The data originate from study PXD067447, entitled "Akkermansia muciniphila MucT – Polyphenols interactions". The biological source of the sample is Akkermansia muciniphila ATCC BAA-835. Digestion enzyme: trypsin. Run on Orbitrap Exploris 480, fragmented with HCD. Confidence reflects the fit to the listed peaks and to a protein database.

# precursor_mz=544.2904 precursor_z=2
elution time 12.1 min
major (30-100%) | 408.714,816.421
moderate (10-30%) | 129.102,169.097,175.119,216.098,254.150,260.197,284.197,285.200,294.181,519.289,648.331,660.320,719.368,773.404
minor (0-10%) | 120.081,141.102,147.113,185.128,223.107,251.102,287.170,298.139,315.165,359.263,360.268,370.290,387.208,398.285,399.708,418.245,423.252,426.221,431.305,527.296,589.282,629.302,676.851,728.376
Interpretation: SGAVLAYHGGR (90%)
PTMs: none
Elemental formula: C47H74N16O14
Monoisotopic mass: 1086.5570 Da
Precursor mass error: +8.5 ppm
Share of listed intensity explained: 17%
Backbone bonds with an ion: 6 of 10
Protein match: Glycosyl transferase family 51 (Amuc_2122, B2UPQ3)
Fragment assignments: 175.119 y1, 426.221 y4, 589.282 y5, 660.320 y6, 773.404 y7, 387.208 y7(2+), 216.098 b3, 315.165 b4, 287.170 a4